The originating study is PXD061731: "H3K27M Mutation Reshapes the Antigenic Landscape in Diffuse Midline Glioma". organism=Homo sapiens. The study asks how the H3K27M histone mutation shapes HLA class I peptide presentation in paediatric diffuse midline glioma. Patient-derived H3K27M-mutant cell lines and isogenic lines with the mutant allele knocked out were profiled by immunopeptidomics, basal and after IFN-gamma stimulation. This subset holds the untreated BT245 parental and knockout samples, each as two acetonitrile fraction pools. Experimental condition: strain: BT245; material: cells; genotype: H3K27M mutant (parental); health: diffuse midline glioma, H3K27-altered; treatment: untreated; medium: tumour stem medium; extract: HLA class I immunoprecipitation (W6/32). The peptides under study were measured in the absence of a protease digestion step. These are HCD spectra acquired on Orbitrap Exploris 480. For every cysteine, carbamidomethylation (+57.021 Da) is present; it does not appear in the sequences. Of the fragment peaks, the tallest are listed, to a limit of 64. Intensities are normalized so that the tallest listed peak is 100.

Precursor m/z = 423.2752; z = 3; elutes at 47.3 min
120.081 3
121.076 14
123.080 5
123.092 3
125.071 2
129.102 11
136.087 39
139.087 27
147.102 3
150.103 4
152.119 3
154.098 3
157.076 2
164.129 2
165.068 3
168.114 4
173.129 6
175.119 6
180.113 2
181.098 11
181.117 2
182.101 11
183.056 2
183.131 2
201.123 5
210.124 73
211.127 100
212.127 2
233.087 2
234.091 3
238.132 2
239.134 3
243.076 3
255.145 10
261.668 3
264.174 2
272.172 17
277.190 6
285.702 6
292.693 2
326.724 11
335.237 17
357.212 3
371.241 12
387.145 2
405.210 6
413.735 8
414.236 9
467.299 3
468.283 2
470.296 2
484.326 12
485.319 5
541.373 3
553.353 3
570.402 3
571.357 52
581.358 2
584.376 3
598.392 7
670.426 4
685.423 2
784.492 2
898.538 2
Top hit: KLKDIVSLVPR, near certain, 99%
Modifications: none
Molecular formula: C58H106N16O15
Monoisotopic mass: 1266.8024 Da
Error: +1.1 ppm
Matched intensity: 24%
Cleavages seen: 7 of 10
Protein match: Fatty acid CoA ligase Acsl3 (ACSL3, O95573)
Peak assignments: 175.119 y1, 255.145 y2-NH3, 272.172 y2, 357.212 int LKD, 371.241 y3, 467.299 b4-H2O, 468.283 b4-NH3, 470.296 int LKDI, 484.326 y4, 570.402 a5, 571.357 y5, 598.392 b5, 670.426 y6, 784.492 b7, 898.538 y8